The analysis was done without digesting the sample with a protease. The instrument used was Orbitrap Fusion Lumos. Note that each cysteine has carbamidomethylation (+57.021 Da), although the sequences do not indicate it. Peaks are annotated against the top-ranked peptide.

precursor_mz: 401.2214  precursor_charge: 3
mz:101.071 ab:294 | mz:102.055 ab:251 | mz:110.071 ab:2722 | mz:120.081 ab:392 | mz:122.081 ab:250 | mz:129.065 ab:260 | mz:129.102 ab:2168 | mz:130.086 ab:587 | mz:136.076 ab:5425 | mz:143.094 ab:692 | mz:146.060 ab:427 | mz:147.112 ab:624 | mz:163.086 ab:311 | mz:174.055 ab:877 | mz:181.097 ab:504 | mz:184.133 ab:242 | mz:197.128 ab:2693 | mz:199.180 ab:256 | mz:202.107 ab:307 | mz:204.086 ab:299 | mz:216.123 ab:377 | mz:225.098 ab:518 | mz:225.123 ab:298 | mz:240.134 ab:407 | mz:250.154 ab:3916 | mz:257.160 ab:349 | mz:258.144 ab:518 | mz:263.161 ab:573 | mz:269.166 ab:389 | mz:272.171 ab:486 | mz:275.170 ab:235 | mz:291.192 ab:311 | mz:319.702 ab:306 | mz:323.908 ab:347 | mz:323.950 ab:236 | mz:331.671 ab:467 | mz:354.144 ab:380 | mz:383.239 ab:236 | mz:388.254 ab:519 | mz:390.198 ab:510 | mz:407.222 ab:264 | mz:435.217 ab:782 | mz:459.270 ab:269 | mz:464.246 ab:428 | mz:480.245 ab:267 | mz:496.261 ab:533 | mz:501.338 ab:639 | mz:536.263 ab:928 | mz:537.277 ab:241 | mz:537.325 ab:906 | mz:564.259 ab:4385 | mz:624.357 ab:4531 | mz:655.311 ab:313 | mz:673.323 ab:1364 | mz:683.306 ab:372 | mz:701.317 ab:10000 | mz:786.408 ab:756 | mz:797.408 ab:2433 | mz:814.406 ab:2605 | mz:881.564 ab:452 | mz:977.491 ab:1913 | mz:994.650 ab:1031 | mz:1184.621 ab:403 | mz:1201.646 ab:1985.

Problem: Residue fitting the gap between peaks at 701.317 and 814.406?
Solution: Taking the difference yields 113.089, in agreement with leucine or isoleucine (L/I), residue mass 113.084.

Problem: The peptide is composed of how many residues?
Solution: Residue count: 9.

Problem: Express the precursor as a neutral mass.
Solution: 1200.642 Da, from (m/z − 1.00728) × 3.

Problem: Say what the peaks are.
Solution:
y1 +K: 147.112
y2 +Q: 275.170
y3 +L: 388.254
y4 +L: 501.338
y5++ +H: 319.702
b3 +RMF: 435.217
b4 +E: 564.259
b5 +H: 701.317
b6 +L: 814.406
b7++ +L: 464.246
y1-H2O: 129.102
y1-NH3: 130.086
y2-H2O: 257.160
y2-NH3: 258.144
b5-H2O: 683.306
a3: 407.222
a4: 536.263
a5: 673.323
a6: 786.408
prec: 1201.646
Q immonium: 101.071
E immonium: 102.055
H immonium: 110.071
F immonium: 120.081

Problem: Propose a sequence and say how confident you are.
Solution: RMFEHLLQK, probability 99%

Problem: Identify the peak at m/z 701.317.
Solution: m/z 701.317 is assigned as b5, that is, the first 5 residues (RMFEH), charge 1+.

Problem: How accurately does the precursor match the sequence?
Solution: A theoretical m/z of 401.2219 puts the error at -1.1 ppm.